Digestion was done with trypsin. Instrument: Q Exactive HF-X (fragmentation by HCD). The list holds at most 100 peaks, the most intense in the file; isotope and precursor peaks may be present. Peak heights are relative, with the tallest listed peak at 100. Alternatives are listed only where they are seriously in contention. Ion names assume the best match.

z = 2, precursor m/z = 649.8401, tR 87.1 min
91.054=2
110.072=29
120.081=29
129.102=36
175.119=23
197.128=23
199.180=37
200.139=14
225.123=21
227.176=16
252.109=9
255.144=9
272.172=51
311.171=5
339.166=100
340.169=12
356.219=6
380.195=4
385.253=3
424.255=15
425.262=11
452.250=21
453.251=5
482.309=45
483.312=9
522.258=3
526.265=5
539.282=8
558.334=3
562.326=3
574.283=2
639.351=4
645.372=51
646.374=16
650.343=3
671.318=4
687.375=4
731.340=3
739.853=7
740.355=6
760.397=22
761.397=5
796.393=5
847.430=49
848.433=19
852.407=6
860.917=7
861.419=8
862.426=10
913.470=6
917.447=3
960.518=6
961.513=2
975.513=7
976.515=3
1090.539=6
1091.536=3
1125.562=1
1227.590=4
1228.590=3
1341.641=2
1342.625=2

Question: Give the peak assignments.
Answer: 175.119: y1, 272.172: y2, 385.253: y3, 482.309: y4, 645.372: y5, 760.397: y6, 847.430: y7, 960.518: y8, 225.123: b2, 339.166: b3, 452.250: b4, 539.282: b5, 255.144: y2-NH3, 522.258: b5-NH3, 197.128: a2, 311.171: a3, 424.255: a4, 340.169: b3 isotope, 453.251: b4 isotope, 483.312: y4 isotope, 646.374: y5 isotope, 761.397: y6 isotope, 848.433: y7 isotope, 961.513: y8 isotope

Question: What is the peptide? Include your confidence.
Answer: (-17.03)-QINLSDYPIPR
Conf.: 99%

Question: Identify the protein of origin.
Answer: Transcription factor 20 (Tcf20, Q9EPQ8), residues 862 to 872.